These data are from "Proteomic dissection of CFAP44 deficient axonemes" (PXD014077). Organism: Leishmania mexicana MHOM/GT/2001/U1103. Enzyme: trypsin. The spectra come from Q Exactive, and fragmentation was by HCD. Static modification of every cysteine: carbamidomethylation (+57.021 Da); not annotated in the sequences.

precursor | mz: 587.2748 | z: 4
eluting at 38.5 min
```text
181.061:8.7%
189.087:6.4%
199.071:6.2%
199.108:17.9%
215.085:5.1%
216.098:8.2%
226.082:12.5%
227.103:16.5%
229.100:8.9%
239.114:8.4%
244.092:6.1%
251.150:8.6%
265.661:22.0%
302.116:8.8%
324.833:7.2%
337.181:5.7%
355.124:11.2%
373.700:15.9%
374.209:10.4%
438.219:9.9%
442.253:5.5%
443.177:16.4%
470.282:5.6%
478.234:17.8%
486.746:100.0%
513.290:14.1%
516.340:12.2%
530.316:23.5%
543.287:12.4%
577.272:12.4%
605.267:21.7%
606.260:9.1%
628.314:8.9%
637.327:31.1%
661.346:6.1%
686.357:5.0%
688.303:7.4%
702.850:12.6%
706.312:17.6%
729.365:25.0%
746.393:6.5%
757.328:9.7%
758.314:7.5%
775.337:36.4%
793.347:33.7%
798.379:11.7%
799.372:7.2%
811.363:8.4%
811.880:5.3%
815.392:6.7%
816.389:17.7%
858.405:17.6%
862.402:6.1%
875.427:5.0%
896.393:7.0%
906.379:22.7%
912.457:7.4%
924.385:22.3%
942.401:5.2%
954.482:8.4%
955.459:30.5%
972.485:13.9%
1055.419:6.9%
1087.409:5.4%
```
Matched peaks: 530.316 y4, 265.661 y4^2+, 746.393 y6 +TD, 373.700 y6^2+, 875.427 y7 +E, 438.219 y7^2+, 972.485 y8 +P, 486.746 y8^2+, 324.833 y8^3+, 543.287 y9^2+ +L, 637.327 y11^2+ +TS, 702.850 y12^2+ +M, 811.880 y14^2+ +SM, 862.402 y15^2+ +T, 244.092 b2 +EN, 811.363 b7, 942.401 b8 +M, 442.253 y3-NH3, 513.290 y4-NH3, 628.314 y5-NH3, 729.365 y6-NH3, 858.405 y7-NH3, 954.482 y8-H2O, 955.459 y8-NH3, 478.234 y8-NH3^2+, 226.082 b2-H2O, 355.124 b3-H2O, 605.267 b5-H2O, 606.260 b5-NH3, 706.312 b6-H2O, 793.347 b7-H2O, 924.385 b8-H2O, 1055.419 b9-H2O, 216.098 a2, 189.087 TS internal, 199.108 PE-CO internal, 227.103 PE internal, 239.114 HT internal, 251.150 LH internal, 443.177 PETD internal
Peptide call: ENELHTSMMTSLPETDAQRR
Certainty: firm, 99%
PTMs: none
Chemical formula: C94H156N30O36S2
Calculated monoisotopic mass: 2345.0740 Da
Error: -1.7 ppm
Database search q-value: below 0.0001
Protein match: Cilia- and flagella-associated protein 53 (LMXM_23_1450, E9AWH7)
Location: 82-101
Order not fixed by the main ion series: E1-N2, E3-H5, T10-S11, T15-D16, A17-R20